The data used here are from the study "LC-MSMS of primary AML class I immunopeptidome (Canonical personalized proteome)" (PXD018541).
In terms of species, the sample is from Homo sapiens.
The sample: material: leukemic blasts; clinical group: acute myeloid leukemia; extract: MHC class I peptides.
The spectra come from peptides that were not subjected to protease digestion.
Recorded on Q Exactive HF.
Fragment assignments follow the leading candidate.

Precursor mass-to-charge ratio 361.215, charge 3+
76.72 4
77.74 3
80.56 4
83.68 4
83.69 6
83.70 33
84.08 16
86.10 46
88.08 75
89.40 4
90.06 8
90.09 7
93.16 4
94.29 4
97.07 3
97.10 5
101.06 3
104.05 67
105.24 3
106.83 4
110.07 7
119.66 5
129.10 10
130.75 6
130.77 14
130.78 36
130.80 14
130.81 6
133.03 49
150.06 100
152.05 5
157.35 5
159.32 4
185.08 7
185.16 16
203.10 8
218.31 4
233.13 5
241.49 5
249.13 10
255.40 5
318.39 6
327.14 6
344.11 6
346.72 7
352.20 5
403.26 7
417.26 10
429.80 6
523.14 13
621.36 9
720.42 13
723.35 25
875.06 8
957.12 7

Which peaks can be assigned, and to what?
y1 +M: 150.06
y2 +V: 249.13
b5: 621.36
b6 +V: 720.42
b7^2+ +I: 417.26
b6-NH3^2+: 352.20
imm. K-NH3: 84.08
imm. L/I: 86.10
imm. M: 104.05
imm. H: 110.07

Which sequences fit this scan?
KQRAHVIVM
Reliability: firm, 99%
Alternative assignments: none

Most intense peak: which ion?
Assignment for m/z 150.06: y1, i.e. the last residue (M), charge 1+.